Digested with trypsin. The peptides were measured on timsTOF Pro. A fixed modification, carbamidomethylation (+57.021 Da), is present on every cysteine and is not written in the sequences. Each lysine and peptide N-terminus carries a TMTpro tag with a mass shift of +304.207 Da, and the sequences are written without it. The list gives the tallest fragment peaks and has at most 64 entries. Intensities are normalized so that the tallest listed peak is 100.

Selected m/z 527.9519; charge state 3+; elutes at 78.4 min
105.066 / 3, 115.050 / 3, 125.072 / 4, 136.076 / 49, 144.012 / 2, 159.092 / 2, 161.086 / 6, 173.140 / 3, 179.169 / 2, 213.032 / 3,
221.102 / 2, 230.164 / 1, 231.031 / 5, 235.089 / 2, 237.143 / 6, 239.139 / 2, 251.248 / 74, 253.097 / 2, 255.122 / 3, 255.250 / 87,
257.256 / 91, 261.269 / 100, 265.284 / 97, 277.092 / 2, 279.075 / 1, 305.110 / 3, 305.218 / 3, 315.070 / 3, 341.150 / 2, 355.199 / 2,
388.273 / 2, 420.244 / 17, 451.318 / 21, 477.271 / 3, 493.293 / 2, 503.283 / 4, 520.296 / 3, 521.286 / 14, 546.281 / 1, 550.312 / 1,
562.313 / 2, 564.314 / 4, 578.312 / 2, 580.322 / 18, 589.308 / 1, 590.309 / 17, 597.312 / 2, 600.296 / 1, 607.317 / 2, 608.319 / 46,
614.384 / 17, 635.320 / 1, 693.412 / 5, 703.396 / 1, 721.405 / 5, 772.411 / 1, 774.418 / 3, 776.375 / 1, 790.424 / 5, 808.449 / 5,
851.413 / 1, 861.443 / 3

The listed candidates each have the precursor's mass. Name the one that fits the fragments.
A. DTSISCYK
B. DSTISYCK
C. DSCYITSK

A. Matched b and y ions by option: 9 for A, 7 for B and 2 for C.

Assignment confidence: very strong, 99%
Fragment assignments: 136.076 immonium Y, 608.319 b3, 451.318 y1, 580.322 a3, 614.384 y2, 420.244 b1, 590.309 b3-H2O, 521.286 b2, 693.412 a4, 808.449 b5, 721.405 b4, 790.424 b5-H2O, 503.283 b2-H2O, 861.443 y4, 774.418 y3, 493.293 a2, 703.396 b4-H2O